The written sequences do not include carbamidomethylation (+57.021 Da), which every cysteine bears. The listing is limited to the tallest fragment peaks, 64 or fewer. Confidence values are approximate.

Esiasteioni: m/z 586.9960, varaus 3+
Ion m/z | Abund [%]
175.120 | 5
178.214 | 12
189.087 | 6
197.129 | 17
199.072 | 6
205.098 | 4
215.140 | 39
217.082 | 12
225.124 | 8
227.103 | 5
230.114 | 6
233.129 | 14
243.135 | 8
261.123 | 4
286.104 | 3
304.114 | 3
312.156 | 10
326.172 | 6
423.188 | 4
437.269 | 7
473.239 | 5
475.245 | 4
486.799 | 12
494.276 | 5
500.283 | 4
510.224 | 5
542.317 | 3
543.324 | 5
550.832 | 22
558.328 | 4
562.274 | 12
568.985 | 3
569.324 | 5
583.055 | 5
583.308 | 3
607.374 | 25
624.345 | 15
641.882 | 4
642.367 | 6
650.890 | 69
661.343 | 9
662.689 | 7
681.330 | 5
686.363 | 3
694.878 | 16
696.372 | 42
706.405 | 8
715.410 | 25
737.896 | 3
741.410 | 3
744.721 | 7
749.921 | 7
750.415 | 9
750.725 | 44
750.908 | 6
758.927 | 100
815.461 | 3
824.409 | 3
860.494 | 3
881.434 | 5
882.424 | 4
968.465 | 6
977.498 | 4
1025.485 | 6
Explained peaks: {"y7²⁺": 437.269, "y8²⁺": 486.799, "y9²⁺": 550.832, "y10²⁺": 607.374, "y11²⁺": 650.890, "y12²⁺": 715.410, "y13²⁺": 758.927, "y14²⁺": 815.461, "b2": 243.135, "y9-NH3²⁺": 542.317, "y11-H2O²⁺": 641.882, "y12-H2O²⁺": 706.405, "y13-H2O²⁺": 749.921, "y13-NH3²⁺": 750.415, "b2-H2O": 225.124, "b3-H2O": 312.156, "a2": 215.140, "internal SE-CO": 189.087, "internal SE-H2O": 199.072, "internal SE": 217.082, "internal SES-H2O": 286.104, "internal SES": 304.114, "internal ERLT": 500.283}
Match: ELSESLQVAERLTRK (99%)
Modifications: none | Monoisotopic mass: 1757.9636 Da | Precursor error: +1.5 ppm | Matched intensity: 54% | Bonds covered: 8 of 14 | Protein: Clusterin (CLU, A0A5F7ZJ02) | Organism: Macaca mulatta
Probable co-eluting peptide: FGSGYVSGWGR (2+, m/z 586.78): y1 175.120, b2 205.098, y4 475.245, y5 562.274, y6 661.343, y7 824.409, y8 881.434, y9 968.465, y10 1025.485

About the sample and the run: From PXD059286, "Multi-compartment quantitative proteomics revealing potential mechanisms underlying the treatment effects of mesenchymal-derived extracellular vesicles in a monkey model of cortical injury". Organism(s): Macaca mulatta. Experimental condition: material: depleted plasma; health: cortical injury of primary motor cortex; time: 14 days after injury (before second infusion). The protein sample was treated with trypsin for digestion. For these measurements the instrument was Orbitrap Fusion Lumos and fragmentation was done by HCD.